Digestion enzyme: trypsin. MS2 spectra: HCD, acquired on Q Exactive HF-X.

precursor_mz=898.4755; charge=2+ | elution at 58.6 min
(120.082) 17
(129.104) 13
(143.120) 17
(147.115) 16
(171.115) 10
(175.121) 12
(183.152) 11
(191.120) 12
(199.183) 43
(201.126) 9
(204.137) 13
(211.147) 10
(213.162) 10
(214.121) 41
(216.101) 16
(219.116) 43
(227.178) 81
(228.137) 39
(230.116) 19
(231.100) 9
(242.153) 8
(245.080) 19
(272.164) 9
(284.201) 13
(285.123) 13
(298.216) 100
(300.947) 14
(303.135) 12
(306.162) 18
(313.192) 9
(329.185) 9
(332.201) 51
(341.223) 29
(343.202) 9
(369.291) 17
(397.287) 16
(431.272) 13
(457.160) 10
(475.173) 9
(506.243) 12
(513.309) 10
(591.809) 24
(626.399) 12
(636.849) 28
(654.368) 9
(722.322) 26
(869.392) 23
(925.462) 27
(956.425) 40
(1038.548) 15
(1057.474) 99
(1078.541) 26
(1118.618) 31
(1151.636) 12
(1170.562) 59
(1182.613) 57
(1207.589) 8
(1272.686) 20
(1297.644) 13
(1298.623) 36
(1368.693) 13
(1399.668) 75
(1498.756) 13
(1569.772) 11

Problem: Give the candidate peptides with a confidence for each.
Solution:
1) LLAVTQLTSFSEAEMR: 99%

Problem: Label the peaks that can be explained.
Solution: 120.082: imm. F, 143.120: internal AV-28, 171.115: internal AV, 175.121: y1, 199.183: a2, 201.126: internal VT, 227.178: b2, 230.116: internal TQ, 242.153: internal QL, 272.164: internal AVT, 284.201: internal LAV, 298.216: b3, 306.162: y2, 329.185: internal VTQ, 343.202: internal TQL, 369.291: a4, 397.287: b4, 506.243: y4, 626.399: b6, 722.322: y6, 869.392: y7, 956.425: y8, 1057.474: y9, 1170.562: y10, 1272.686: b12-18, 1298.623: y11, 1399.668: y12, 1569.772: y14

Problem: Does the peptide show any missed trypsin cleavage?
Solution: No missed cleavages.